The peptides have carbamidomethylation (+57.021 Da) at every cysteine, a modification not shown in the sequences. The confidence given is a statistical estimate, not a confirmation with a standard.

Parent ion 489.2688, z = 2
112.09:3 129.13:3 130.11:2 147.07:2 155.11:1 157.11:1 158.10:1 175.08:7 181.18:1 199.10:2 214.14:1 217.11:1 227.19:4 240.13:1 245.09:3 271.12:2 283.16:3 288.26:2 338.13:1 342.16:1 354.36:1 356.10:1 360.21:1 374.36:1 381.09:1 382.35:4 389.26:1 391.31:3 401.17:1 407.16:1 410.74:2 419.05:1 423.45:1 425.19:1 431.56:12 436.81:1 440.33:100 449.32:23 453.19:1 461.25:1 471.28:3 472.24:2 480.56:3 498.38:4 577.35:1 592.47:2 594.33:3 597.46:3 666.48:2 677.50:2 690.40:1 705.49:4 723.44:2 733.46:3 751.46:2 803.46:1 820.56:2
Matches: {"RGS(+79.97)VPILR": "almost certain"}
Mods: phosphorylation on S3; Molecular formula: C39H73N14O13P; Calculated monoisotopic mass: 976.5219 Da; Matched intensity: 55%; Bond coverage: 3 of 7; Source protein: Protein 4.2 (EPB42, P16452); Protein positions: 246-253; Observed mass: 976.523 Da; Stretches of unproven order: R1-S3, P5-L7
Peaks accounted for:
a1: 129.13
y1: 175.08
b3-H3PO4: 283.16
b4-H3PO4: 382.35
precursor-H3PO4++: 440.33
y4: 498.38
b6-H3PO4: 592.47
y5: 597.46
y6-H3PO4: 666.48
b7-H3PO4: 705.49
y7-H3PO4: 723.44

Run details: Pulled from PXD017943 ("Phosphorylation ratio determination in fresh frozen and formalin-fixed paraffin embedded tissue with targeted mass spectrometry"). The biological source of the sample is Homo sapiens. Conditions of this sample: material: fresh frozen brain tissue; clinical group: glioblastoma multiforme. Measured on Orbitrap Fusion Lumos. MS2 resolution: low (0.5 m/z tolerance).